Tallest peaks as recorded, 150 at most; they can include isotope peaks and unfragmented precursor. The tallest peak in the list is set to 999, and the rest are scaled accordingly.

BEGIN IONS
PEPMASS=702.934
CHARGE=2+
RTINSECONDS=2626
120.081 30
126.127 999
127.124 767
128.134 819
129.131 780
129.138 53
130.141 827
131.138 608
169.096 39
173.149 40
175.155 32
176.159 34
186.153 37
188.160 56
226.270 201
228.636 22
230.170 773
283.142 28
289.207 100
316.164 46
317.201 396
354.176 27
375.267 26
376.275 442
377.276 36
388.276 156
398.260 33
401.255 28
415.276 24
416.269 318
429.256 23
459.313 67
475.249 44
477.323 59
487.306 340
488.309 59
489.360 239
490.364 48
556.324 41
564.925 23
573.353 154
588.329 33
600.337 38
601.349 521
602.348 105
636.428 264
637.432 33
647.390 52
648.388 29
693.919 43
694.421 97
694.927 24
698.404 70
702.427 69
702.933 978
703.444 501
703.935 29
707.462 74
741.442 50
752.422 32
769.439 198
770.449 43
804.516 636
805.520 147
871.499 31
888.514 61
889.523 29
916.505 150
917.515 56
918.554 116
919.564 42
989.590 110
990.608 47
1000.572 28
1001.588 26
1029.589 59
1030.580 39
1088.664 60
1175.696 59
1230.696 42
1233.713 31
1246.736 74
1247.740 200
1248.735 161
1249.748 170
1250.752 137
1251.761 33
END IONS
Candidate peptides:
#1 (tmt)-SVANPAFLK(tmt) (confident, 99%)
Mods: a TMT 6/10/11-plex tag on the N-terminus and a TMT 6/10/11-plex tag on K9
Elemental formula: C60[13C]8H111N13[15N]2O16
Intensity explained: 82%
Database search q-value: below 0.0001
From protein: Nuclear pore complex protein Nup88 (NUP88, Q99567)
Residues: 540-548
Residues the ladder does not order: none
Labelled peaks: 376.275 = y1 +K(tmt) | 489.360 = y2 +L | 636.428 = y3 +F | 707.462 = y4 +A | 804.516 = y5 +P | 918.554 = y6 +N | 989.590 = y7 +A | 1088.664 = y8 +V | 317.201 = b1 +(tmt)-S | 416.269 = b2 +V | 487.306 = b3 +A | 601.349 = b4 +N | 698.404 = b5 +P | 769.439 = b6 +A | 916.505 = b7 +F | 1029.589 = b8 +L | 398.260 = b2-H2O | 289.207 = a1 | 388.276 = a2 | 459.313 = a3 | 573.353 = a4 | 741.442 = a6 | 888.514 = a7 | 694.421 = parent-NH3(2+) | 702.933 = parent(2+) | 169.096 = int. PA | 316.164 = int. PAF | 354.176 = int. ANPA | 120.081 = F immonium | 230.170 = cleaved tag | 126.127 = tag reporter | 127.124 = tag reporter | 128.134 = tag reporter | 129.131 = tag reporter | 129.138 = tag reporter | 130.141 = tag reporter | 131.138 = tag reporter | 377.276 = y1+i | 488.309 = b3+i | 490.364 = y2+i | 602.348 = b4+i | 637.432 = y3+i | 694.927 = parent-NH3(2+)+i | 770.449 = b6+i | 805.520 = y5+i | 889.523 = a7+i | 917.515 = b7+i | 919.564 = y6+i

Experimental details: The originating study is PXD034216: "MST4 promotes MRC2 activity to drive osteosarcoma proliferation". Material from Homo sapiens was analysed. enzyme=trypsin. Fragmentation was carried out by HCD, with Orbitrap Fusion as the instrument.